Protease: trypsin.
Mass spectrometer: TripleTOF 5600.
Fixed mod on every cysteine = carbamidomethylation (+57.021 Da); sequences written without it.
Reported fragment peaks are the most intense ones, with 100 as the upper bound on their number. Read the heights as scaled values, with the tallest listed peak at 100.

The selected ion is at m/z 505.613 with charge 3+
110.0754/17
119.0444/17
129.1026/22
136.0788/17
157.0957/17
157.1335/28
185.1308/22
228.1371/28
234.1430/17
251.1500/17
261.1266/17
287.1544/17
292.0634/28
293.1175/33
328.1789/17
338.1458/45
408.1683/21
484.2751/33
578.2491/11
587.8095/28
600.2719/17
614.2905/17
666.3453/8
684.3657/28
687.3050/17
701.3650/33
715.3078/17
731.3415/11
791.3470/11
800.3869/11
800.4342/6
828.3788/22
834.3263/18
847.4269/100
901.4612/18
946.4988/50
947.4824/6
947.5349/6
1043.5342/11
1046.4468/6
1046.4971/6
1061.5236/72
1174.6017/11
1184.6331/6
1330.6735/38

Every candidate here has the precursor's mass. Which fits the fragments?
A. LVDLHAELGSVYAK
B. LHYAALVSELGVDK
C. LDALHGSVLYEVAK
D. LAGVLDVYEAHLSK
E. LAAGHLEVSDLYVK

Best fit: D

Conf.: 99%
Fragment ions:
y1-H2O 129.1026
int(GV) 157.0957
a2 157.1335
b2 185.1308
y2 234.1430
int(HL) 251.1500
int(EAH) 338.1458
y10++ 587.8095
y6-H2O 666.3453
y6 684.3657
y13++ 701.3650
y7 847.4269
y8 946.4988
y9-H2O 1043.5342
y9 1061.5236
y10 1174.6017